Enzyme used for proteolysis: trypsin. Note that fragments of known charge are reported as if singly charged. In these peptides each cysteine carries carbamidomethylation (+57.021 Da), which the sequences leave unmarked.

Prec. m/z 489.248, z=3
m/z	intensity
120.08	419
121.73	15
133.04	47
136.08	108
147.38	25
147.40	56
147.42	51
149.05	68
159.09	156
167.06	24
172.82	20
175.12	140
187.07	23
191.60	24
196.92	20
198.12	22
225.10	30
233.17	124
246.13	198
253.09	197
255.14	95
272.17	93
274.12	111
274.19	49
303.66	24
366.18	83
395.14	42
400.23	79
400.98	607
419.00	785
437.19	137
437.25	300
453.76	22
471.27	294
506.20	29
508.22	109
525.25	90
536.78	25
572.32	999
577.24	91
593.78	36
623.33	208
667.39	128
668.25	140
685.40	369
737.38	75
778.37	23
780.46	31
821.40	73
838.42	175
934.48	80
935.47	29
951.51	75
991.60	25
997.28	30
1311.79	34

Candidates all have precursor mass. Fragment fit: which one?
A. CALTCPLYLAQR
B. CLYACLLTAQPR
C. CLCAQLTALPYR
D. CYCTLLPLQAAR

B, sequence CLYACLLTAQPR.

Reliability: 99%
Fragment assignments: y1 175.12, y2 272.17, y3 400.23, y4 471.27, y5 572.32, y6 685.40, b2 274.12, b3 437.19, b4 508.22, b5 668.25, y2-NH3 255.14, y6-H2O 667.39, a1 133.04, a2 246.13, int YAC 395.14, imm(Y) 136.08